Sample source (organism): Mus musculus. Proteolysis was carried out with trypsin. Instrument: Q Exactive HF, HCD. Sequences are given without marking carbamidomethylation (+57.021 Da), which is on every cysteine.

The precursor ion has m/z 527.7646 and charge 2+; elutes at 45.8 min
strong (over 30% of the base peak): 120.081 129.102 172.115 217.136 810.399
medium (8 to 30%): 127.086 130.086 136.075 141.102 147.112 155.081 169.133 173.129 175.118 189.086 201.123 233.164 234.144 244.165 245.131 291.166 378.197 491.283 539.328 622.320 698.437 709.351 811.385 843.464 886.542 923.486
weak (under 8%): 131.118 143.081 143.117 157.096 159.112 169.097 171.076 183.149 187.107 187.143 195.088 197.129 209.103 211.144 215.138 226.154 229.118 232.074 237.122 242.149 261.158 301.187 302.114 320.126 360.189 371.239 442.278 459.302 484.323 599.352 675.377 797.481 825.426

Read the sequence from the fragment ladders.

Precursor m/z 527.7646 at 2+ works out to 1053.515 Da neutral mass.

y series, read from the C-terminus, starting from water plus a proton (19.018):
y1 147.112: +128.094 = K
y2 234.144: +87.032 = S
y3 291.166: +57.022 = G
y4 378.197: +87.031 = S
y5 491.283: +113.086 = L/I
y6 622.320: +131.037 = M
y7 709.351: +87.031 = S
y8 810.399: +101.048 = T
y9 923.486: +113.087 = L/I
Delta (MH+ - last y): 131.04 = M

For the matched peptide, MLTSMLSGSK, the calculated mass is 1053.520 Da. These steps cannot tell L from I.

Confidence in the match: confident, 99%
Marked peaks: 217.136 a2; 129.102 y1-H2O; 810.399 y8; 378.197 y4; 147.112 y1; 709.351 y7; 245.131 b2; 130.086 y1-NH3; 491.283 y5; 291.166 y3; 622.320 y6; 923.486 y9; 234.144 y2; 320.126 int TSM; 302.114 int TSM-H2O; 360.189 y4-H2O